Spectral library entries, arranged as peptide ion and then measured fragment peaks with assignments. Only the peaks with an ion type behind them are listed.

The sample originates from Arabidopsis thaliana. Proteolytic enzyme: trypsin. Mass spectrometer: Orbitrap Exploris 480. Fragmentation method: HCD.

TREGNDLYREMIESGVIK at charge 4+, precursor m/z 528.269
[673.2793,100] <b6>
[683.3056,94] <b11²⁺>
[617.7853,89] <b10²⁺>
[503.3122,59] <y5>
[662.8399,56] <y11²⁺>
[147.1105,53] <y1>
[129.1007,51] <y1-H2O>
[260.1942,51] <y2>
[632.3547,47] <y6>
[217.0795,33] <ES internal>
[136.0739,32] <Y immonium>
[609.2717,31] <b10-NH3²⁺>
[130.0845,28] <y1-NH3>
[674.7982,24] <b11-NH3²⁺>
[244.1261,24] <SGV internal>
[614.3431,22] <y6-H2O>
[558.2593,20] <b5>
[337.1448,18] <b6²⁺>
[416.2823,17] <y4>
[189.0833,15] <ES-CO internal>
[241.1257,14] <b2-NH3>
[654.3367,13] <y11-NH3²⁺>
[739.8533,13] <b12²⁺>
[328.6333,12] <b6-NH3²⁺>
Confidence: high

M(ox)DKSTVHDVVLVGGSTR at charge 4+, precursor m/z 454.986
[477.2346,100] <y5>
[465.6956,96] <b8²⁺>
[515.2284,63] <b9²⁺>
[564.7610,30] <b10²⁺>
[420.2160,15] <y4>
[576.3015,15] <y6>
[175.1165,11] <y1>
[363.1925,9] <y3>
[408.1810,9] <b7²⁺>
[230.1155,7] <y5-H2O²⁺>
[276.1624,6] <y2>
[253.0887,6] <HD internal>
[161.0906,6] <ST-CO internal>
[678.3049,5] <b6>
[189.0851,5] <ST internal>
[460.2085,5] <y5-NH3>
[201.6060,4] <y4-H2O²⁺>
[459.2250,4] <y5-H2O>
[145.0584,4] <GS internal>
[263.0642,4] <b2>
Confidence: high